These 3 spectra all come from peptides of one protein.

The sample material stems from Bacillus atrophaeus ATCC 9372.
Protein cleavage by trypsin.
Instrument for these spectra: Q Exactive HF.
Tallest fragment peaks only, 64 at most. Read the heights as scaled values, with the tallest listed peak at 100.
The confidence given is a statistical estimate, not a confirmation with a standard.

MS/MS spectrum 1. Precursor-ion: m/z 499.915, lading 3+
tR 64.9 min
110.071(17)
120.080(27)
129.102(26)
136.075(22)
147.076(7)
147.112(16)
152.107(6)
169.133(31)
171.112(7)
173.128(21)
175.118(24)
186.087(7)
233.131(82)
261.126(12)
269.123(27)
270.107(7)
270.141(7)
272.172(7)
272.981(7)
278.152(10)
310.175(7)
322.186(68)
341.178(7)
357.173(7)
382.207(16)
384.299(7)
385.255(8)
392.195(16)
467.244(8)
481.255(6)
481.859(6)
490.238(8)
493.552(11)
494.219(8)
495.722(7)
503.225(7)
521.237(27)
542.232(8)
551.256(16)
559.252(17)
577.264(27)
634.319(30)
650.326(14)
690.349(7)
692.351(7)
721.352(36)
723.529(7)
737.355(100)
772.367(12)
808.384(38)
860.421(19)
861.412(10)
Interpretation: M[+15.9949]KDVSISSLENMK - 0.99
Peak assignments: 808.384 [y7], 721.352 [y6], 634.319 [y5], 577.264 [b5], 521.237 [y4], 129.102 [y1-H2O], 559.252 [b5-H2O], 392.195 [y3], 147.112 [y1], 261.126 [y4^2], 278.152 [y2], 690.349 [b6], 503.225 [y4-H2O], 357.173 [internal LEN]

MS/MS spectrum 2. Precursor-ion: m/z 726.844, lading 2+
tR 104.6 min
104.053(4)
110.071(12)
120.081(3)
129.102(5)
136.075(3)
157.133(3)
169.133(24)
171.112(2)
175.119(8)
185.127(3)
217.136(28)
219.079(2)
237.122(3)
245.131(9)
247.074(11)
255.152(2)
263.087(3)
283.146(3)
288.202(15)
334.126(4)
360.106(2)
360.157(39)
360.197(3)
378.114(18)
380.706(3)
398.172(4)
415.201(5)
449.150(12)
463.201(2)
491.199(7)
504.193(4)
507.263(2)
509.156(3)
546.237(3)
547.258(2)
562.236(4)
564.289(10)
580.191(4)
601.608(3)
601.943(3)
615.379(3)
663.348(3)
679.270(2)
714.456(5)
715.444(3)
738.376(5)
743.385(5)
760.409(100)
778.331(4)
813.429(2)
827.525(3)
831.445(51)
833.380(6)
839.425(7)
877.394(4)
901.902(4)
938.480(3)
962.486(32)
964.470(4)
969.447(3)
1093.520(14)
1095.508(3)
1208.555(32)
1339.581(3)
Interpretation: IMDMMAPVGFGQR - 0.99
Peak assignments: 760.409 [y7], 831.445 [y8], 360.157 [b3], 1208.555 [y11], 962.486 [y9], 217.136 [a2], 378.114 [internal MDM], 1093.520 [y10], 449.150 [internal DMMA], 247.074 [internal MD], 564.289 [y5], 245.131 [b2], 175.119 [y1], 491.199 [b4], 743.385 [y7-NH3], 334.126 [internal MMA], 104.053 [M immonium], 263.087 [internal MM], 509.156 [internal MDMM], 360.197 [y3], 380.706 [y7^2], 1339.581 [y12], 120.081 [F immonium], 663.348 [y6], 547.258 [y10^2], 463.201 [a4], 219.079 [internal MD-CO], 507.263 [y4]

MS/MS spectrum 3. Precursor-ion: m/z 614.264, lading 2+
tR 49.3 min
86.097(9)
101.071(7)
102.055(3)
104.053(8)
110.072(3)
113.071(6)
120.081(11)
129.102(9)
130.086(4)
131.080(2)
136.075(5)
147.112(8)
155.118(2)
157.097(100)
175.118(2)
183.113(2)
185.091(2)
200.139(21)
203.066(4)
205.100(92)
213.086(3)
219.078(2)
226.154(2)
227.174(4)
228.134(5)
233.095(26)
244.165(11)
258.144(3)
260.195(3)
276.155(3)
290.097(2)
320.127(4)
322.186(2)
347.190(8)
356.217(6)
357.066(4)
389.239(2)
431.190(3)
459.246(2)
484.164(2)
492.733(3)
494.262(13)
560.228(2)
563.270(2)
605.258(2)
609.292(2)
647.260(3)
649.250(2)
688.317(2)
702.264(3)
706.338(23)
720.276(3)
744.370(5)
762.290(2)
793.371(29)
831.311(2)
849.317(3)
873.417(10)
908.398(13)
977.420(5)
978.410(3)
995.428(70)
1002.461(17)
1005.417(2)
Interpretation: TMSDSPDFAEK - 0.99
Peak assignments: 157.097 [internal SP-CO], 205.100 [a2], 995.428 [y9], 793.371 [y7], 233.095 [b2], 706.338 [y6], 908.398 [y8], 494.262 [y4], 120.081 [F immonium], 129.102 [y1-H2O], 104.053 [M immonium], 147.112 [y1], 347.190 [y3], 977.420 [y9-H2O], 320.127 [b3], 130.086 [y1-NH3], 203.066 [internal SD], 258.144 [y2-H2O], 431.190 [internal PDFA], 102.055 [E immonium], 276.155 [y2], 213.086 [internal PD], 978.410 [y9-NH3], 609.292 [y5], 185.091 [internal SP], 290.097 [internal SDS], 219.078 [internal MS], 605.258 [p-H2O^2]

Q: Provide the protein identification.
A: Transcription termination factor Rho (rho, A0ABM5M231).

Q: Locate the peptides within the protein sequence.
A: MKDVSISSLENMK (1-13), IMDMMAPVGFGQR (160-172), TMSDSPDFAEK (385-395).

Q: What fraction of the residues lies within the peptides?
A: 37 of 427 residues (9%).